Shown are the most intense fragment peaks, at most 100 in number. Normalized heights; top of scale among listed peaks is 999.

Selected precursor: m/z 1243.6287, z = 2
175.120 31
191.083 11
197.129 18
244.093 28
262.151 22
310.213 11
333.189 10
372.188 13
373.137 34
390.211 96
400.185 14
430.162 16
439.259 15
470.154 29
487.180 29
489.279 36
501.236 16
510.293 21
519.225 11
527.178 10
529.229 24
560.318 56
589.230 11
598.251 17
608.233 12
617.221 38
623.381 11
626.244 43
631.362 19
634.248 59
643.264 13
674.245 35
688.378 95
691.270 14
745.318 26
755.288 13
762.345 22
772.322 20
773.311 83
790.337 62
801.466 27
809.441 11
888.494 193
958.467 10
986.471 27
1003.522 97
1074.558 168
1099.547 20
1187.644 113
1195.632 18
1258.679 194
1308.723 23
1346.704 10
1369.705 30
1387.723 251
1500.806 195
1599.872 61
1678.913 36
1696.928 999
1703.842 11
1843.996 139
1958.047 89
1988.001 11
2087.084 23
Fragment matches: 175.120 = y_1 | 197.129 = int PV | 244.093 = int EN | 262.151 = y_2 | 310.213 = int PVI | 333.189 = y_3 | 372.188 = a_5 | 373.137 = int N[+0.9840]GAE | 390.211 = y_4 | 400.185 = b_5 | 439.259 = int PVIE | 489.279 = y_5 | 510.293 = int PVIEA | 529.229 = b_6 | 560.318 = y_6 | 623.381 = int PVIEAL | 626.244 = b_7-NH3 | 688.378 = y_8 | 762.345 = a_8 | 772.322 = b_8-H2O | 773.311 = b_8-NH3 | 790.337 = b_8 | 801.466 = y_9 | 888.494 = y_10 | 1003.522 = y_11 | 1074.558 = y_12 | 1099.547 = b_11 | 1187.644 = y_13 | 1258.679 = y_14 | 1369.705 = y_15-H2O | 1387.723 = y_15 | 1500.806 = y_16 | 1599.872 = y_17 | 1678.913 = y_18-H2O | 1696.928 = y_18 | 1843.996 = y_19 | 1958.047 = y_20 | 2087.084 = y_21
Peptide call: GVN[+0.9840]GAENFPVIEALADSLGAAVGASR 0.90
Modified residues: deamidation on N3 | Formula: C107H172N30O38 | Share of listed intensity explained: 87% | Cleavages seen: 20 of 25 | Neutral mass: 2485.243 Da

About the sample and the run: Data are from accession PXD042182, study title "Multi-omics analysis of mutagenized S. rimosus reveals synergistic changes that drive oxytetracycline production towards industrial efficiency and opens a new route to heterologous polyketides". The sample was prepared from Streptomyces rimosus subsp. rimosus. Sample details: material: cells. Digestion protease: trypsin. Recorded on Q Exactive HF. Processing: isotope clusters collapsed and converted to charge 1; other peaks left as measured.